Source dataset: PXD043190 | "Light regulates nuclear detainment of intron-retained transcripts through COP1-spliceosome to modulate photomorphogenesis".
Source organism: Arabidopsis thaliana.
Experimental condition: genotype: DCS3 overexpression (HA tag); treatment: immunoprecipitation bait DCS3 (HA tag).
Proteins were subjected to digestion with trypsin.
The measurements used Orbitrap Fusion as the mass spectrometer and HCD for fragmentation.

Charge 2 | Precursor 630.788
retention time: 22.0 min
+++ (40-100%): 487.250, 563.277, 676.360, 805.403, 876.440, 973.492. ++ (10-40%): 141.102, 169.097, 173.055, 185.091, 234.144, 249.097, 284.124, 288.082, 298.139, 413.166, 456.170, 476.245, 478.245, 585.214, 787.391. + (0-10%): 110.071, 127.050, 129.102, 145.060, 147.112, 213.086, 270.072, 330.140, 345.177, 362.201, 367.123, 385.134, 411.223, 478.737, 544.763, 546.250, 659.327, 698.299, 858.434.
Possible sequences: {"GDDPAEISNQSK": "firm, 99%"}
Mods: none | Formula: C50H81N15O23 | Monoisotopic mass: 1259.5630 Da | Matched intensity: 97% | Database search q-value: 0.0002 | Precursor neutral mass: 1259.561 Da | Residues whose order the peaks leave open: G1-D2
Peaks accounted for:
563.277 → y5
487.250 → y9 2+
676.360 → y6
876.440 → y8
805.403 → y7
973.492 → y9
298.139 → int(PAE)
169.097 → int(PA)
173.055 → b2
288.082 → b3
585.214 → b6
234.144 → y2
476.245 → y4
141.102 → int(PA-CO)
284.124 → int(DPA)
185.091 → int(DP-CO)
456.170 → b5
413.166 → int(DPAE)
787.391 → y7-H2O
478.245 → y9-H2O 2+
385.134 → b4
213.086 → int(DP)
546.250 → y5-NH3
411.223 → int(PAEI)
698.299 → b7
362.201 → y3
145.060 → a2
147.112 → y1
330.140 → int(SNQ)
659.327 → y6-NH3
270.072 → b3-H2O
345.177 → y3-NH3
367.123 → b4-H2O
544.763 → y10 2+
129.102 → y1-H2O
478.737 → y9-NH3 2+
858.434 → y8-H2O